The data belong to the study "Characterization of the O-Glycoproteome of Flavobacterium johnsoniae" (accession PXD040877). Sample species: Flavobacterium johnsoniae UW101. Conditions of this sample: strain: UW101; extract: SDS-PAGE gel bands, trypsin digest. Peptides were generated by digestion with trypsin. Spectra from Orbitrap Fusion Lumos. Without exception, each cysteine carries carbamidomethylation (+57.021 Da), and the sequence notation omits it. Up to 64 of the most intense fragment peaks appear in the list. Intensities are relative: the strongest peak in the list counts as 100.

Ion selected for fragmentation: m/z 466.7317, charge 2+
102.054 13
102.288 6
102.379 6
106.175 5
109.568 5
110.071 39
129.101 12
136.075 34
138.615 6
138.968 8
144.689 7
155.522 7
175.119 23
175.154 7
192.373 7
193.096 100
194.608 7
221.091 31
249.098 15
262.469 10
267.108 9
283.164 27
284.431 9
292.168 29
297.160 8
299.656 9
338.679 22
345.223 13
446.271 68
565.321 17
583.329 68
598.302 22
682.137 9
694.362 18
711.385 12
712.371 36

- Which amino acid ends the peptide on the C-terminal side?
  Arginine (R)

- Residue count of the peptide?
  The peptide is 8 residues long.

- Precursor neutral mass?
  With 1.00728 as the proton mass, (m/z − 1.00728) × 2 = 931.449 Da.

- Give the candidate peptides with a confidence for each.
    GYEHTLGR, probability 0.99

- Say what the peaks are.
  y1 175.12, y3 345.22, y4 446.27, y5 583.33, y5++ 292.17, y6 712.37, b2 221.09, y5-H2O 565.32, y5-H2O++ 283.16, y6-H2O 694.36, a2 193.10, internal EH-H2O 249.10, internal EH 267.11, immonium E 102.05, immonium H 110.07, immonium Y 136.08

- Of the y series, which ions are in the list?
  y1, y3, y4, y5 and y6.